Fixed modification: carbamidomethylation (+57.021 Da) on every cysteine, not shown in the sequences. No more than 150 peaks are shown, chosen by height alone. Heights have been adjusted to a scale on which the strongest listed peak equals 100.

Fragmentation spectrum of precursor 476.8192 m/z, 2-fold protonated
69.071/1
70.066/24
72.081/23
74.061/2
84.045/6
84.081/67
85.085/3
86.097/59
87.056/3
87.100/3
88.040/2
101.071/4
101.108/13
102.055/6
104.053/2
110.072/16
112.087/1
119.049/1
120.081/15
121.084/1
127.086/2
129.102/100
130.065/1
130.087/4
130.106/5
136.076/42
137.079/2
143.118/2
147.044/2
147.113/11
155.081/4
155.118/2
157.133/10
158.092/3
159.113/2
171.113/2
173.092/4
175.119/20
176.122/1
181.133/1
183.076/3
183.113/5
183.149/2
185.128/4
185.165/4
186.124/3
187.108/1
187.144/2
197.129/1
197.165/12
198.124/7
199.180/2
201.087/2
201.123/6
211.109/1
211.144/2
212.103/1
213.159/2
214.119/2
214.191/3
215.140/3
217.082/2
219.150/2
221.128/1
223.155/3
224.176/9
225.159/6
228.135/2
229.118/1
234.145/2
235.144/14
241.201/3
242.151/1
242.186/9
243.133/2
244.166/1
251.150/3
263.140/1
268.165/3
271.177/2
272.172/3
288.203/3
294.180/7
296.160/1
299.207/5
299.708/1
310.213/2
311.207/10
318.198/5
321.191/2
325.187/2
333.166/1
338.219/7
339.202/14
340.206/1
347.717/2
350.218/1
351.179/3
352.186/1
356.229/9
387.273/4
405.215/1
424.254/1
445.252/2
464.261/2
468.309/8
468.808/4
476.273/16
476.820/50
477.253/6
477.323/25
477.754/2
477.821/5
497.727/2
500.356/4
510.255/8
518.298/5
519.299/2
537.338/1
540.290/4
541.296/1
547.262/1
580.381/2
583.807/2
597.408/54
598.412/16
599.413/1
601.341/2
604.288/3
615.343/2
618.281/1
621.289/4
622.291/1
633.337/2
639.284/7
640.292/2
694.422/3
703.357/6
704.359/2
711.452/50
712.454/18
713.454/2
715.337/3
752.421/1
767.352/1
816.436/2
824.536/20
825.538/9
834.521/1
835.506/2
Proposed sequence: KLNPIVLR
Confidence in the match: 0.99
Other candidates: none
PTMs: none
Elemental formula: C44H81N13O10
Theoretical neutral mass: 951.6229 Da
Mass error: +1.0 ppm
Bonds covered: 7 of 7
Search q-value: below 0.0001
Protein: PCI domain-containing protein (100114055, A0A7M7G7B9)
Protein positions: 71-78
Residues the ladder does not order: none
Fragment annotation:
70.066: P immonium
72.081: V immonium
84.081: K-NH3 immonium
85.085: K-NH3 immonium+i
86.097: L/I immonium
87.056: N immonium
87.100: L/I immonium+i
101.108: a(1)
112.087: R-NH3 immonium
158.092: y(1)-NH3
175.119: y(1)
176.122: y(1)+i
183.149: int(PI-CO)
185.165: int(IV-CO)
211.144: int(PI)
212.103: int(NP)
213.159: int(IV)
214.191: a(2)
224.176: b(2)-H2O
225.159: b(2)-NH3
228.135: int(LN)
242.186: b(2)
271.177: y(2)-NH3
288.203: y(2)
299.207: y(5)(2+)
299.708: y(5)(2+)+i
310.213: int(PIV)
325.187: int(LNP)
338.219: b(3)-H2O
339.202: b(3)-NH3
340.206: b(3)-NH3+i
347.717: y(6)-NH3(2+)
356.229: b(3)
387.273: y(3)
424.254: int(NPIV)
468.309: p-NH3(2+)
468.808: p-NH3(2+)+i
476.820: p(2+)
477.323: p(2+)+i
477.821: p(2+)+2i
500.356: y(4)
580.381: y(5)-NH3
597.408: y(5)
598.412: y(5)+i
599.413: y(5)+2i
694.422: y(6)-NH3
711.452: y(6)
712.454: y(6)+i
713.454: y(6)+2i
824.536: y(7)
825.538: y(7)+i

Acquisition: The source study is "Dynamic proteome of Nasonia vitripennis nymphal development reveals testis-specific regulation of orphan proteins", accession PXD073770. The biological source of the sample is Nasonia vitripennis. Protein cleavage by trypsin. The peptides were measured on Q Exactive HF.